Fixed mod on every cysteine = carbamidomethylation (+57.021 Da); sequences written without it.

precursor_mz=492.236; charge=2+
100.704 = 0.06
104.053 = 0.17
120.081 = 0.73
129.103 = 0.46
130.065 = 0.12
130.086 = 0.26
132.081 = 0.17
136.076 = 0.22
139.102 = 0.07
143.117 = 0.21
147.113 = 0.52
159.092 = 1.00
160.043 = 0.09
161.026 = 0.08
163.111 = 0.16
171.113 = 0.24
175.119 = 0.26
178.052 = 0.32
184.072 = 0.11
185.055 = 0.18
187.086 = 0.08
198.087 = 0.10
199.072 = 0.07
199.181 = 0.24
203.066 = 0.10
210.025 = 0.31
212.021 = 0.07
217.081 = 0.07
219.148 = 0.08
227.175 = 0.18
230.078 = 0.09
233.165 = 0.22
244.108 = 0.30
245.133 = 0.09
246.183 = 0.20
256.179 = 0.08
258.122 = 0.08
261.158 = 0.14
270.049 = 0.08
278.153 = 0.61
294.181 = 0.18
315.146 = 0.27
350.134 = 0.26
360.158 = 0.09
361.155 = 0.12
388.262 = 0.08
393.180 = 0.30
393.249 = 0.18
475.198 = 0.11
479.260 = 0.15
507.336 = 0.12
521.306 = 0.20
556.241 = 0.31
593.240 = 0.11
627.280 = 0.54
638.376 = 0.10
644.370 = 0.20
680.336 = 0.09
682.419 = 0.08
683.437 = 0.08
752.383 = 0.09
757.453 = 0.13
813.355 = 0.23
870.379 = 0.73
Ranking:
1. IGWAYDMK (very strong, 99%)
Modifications: none
Calculated mass: 982.4582 Da
Bond coverage: 7 of 7
Neutral mass: 982.457 Da
Residues whose order the peaks leave open: none
Fragment assignments: M immonium 104.053 | y1-H2O 129.103 | y1-NH3 130.086 | Y immonium 136.076 | a2 143.117 | y1 147.113 | W immonium 159.092 | b2 171.113 | int. GW 244.108 | int. WA 258.122 | y2 278.153 | int. GWA 315.146 | int. AYD 350.134 | y3 393.180 | y4 556.241 | y5 627.280 | y6 813.355 | y7 870.379

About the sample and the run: Digest: trypsin. Which instrument and fragmentation? Q Exactive and HCD.